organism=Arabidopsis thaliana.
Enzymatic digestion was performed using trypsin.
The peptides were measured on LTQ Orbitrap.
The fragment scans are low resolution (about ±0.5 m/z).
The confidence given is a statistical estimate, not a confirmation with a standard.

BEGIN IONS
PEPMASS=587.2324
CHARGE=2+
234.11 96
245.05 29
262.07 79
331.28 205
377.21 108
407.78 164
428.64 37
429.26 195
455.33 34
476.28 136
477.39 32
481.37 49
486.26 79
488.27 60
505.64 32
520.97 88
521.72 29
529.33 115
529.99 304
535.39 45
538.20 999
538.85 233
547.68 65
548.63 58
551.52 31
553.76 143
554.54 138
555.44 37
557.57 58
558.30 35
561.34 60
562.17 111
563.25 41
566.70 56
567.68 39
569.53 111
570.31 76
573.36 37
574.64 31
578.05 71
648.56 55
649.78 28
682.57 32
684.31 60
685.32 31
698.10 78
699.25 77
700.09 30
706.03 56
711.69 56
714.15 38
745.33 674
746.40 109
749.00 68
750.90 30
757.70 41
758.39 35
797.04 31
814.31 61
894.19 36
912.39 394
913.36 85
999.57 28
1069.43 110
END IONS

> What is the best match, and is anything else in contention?
NFS(+79.97)PGDVSDR
Chance of being right: 99%
Other candidates: n/a

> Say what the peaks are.
234.11 → a2
245.05 → b2-NH3
262.07 → b2
331.28 → b3-H3PO4
377.21 → y3
407.78 → y8-H3PO4^2
429.26 → b3
476.28 → y4
477.39 → y4 M+1
529.99 → y9^2
538.20 → parent-H3PO4^2
573.36 → y5-H2O
745.33 → y7
746.40 → y7 M+1
814.31 → y8-H3PO4
912.39 → y8
913.36 → y8 M+1

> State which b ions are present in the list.
b2 and b3.

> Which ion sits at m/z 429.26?
m/z 429.26 is assigned as b3, that is, the first 3 residues (NFS), charge 1+.

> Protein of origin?
Peptidyl-prolyl cis-trans isomerase CYP63 (CYP63, Q9LY75), residues 197 to 206 (other genes whose proteins hold it: 3).

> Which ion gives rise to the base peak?
What appears at m/z 538.20 is parent-H3PO4^2, namely the whole peptide after loss of phosphoric acid.